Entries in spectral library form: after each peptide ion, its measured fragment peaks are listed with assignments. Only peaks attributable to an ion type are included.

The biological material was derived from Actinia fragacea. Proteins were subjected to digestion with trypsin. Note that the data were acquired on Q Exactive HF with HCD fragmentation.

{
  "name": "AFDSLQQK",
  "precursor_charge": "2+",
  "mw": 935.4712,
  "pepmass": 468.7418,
  "Mz": [101.071, 120.081, 129.102, 130.086, 147.112, 191.117, 203.066, 219.112, 235.107, 242.149, 257.124, 257.160, 258.144, 263.101, 275.170, 334.138, 385.217, 386.201, 403.228, 444.207, 516.311, 603.343, 700.359, 701.343, 718.369, 865.434],
  "RelativeIntensity": [4, 100, 10, 3, 7, 80, 3, 14, 3, 4, 4, 6, 10, 7, 10, 3, 7, 11, 5, 5, 6, 22, 5, 6, 53, 5],
  "label": ["imm(Q)", "imm(F)", "y1-H2O", "y1-NH3", "y1", "a2", "DS internal", "b2", "FD-CO internal", "LQ internal", "QQ internal", "y2-H2O", "y2-NH3", "FD internal", "y2", "b3", "y3-H2O", "y3-NH3", "y3", "DSLQ internal", "y4", "y5", "y6-H2O", "y6-NH3", "y6", "y7"]
}
Confidence: very strong

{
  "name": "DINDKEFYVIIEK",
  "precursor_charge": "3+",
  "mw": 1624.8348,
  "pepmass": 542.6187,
  "Mz": [120.080, 129.102, 130.086, 136.075, 147.112, 185.163, 201.122, 213.159, 215.137, 229.117, 243.132, 258.144, 263.137, 276.154, 389.237, 487.214, 502.320, 601.388, 715.323, 764.450, 862.387, 911.514, 1040.567],
  "RelativeIntensity": [19, 30, 8, 42, 16, 7, 100, 9, 5, 8, 5, 17, 5, 22, 16, 5, 25, 20, 8, 9, 10, 11, 8],
  "label": ["imm(F)", "y1-H2O", "y1-NH3", "imm(Y)", "y1", "VI-CO internal", "a2", "VI internal", "IE-CO internal", "b2", "IE internal", "y2-H2O", "YV internal", "y2", "y3", "NDKE internal", "y4", "y5", "b6", "y6", "b7", "y7", "y8"]
}
Confidence: very strong